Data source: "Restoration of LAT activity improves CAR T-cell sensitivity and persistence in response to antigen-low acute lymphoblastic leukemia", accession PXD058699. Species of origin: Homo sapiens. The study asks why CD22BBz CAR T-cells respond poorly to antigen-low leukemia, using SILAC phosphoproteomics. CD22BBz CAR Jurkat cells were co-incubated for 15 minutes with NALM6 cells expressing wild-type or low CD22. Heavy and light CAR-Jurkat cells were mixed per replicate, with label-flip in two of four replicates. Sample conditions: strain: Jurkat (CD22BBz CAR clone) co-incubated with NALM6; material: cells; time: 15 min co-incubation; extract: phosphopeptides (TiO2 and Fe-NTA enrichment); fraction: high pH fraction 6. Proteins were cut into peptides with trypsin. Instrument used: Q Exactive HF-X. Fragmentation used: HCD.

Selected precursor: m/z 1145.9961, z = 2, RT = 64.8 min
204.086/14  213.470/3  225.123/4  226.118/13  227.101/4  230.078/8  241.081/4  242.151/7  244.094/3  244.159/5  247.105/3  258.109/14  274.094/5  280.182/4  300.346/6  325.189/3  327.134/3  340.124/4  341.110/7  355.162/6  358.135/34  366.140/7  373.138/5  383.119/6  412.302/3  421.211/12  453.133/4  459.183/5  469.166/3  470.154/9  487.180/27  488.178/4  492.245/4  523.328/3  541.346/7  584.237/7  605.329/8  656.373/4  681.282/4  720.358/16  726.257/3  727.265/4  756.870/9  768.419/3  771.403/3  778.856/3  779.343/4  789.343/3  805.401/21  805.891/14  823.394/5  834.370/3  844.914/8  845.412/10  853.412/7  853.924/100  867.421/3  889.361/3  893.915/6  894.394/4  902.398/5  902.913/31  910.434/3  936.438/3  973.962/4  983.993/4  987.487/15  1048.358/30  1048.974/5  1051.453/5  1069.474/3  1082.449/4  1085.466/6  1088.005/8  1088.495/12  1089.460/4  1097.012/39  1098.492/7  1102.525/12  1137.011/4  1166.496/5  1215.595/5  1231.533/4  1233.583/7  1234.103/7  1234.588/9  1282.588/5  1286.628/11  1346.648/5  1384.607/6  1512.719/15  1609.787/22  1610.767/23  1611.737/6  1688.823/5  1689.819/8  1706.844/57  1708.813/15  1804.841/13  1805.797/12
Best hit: NDQEPPPEALDFS(+79.97)DDEK(+4.03)EK(+4.03)
Match confidence: very high
PTMs: phosphorylation on S13, a SILAC label on K17 and a SILAC label on K19; Formula: C93H132[2H]8N23O42P; Intensity explained: 59%; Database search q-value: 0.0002; Protein match: H/ACA ribonucleoprotein complex non-core subunit NAF1 (NAF1, Q96HR8); Position in protein: 303-321; Species: Homo sapiens; Neutral mass: 2289.978 Da; Residues whose order the peaks leave open: N1-D2, P7-E8, A9-D11, F12-S13, E18-K19
Interpreted peaks: y15-H3PO4++ 853.924, y15-H3PO4+ 1706.844, precursor-H3PO4++ 1097.012, b3+ 358.135, y15++ 902.913, b4+ 487.180, y14-H3PO4+ 1609.787, y14-H3PO4++ 805.401, y13-H3PO4+ 1512.719, y8-H3PO4+ 987.487, QE internal 258.109, y15+ 1804.841, EPPP internal 421.211, y9-H3PO4+ 1102.525, y11-H3PO4+ 1286.628, y13-H3PO4++ 756.870, b4-NH3+ 470.154, PPPEAL internal 605.329, b2+ 230.078, b5+ 584.237, y4+ 541.346, b3-NH3+ 341.110, y8+ 1085.466, QEP internal 355.162, y15-H2O++ 893.915, y11+ 1384.607, DQE internal 373.138, a4+ 459.183, y10-H3PO4+ 1215.595, b3-H2O+ 340.124, b6+ 681.282, y2+ 280.182, y15-NH3++ 894.394, y5+ 656.373, PPPEA internal 492.245, DQ internal 244.094, y4-H2O+ 523.328, y3+ 412.302, y6+ 771.403, b8-H2O+ 889.361, b4-H2O+ 469.166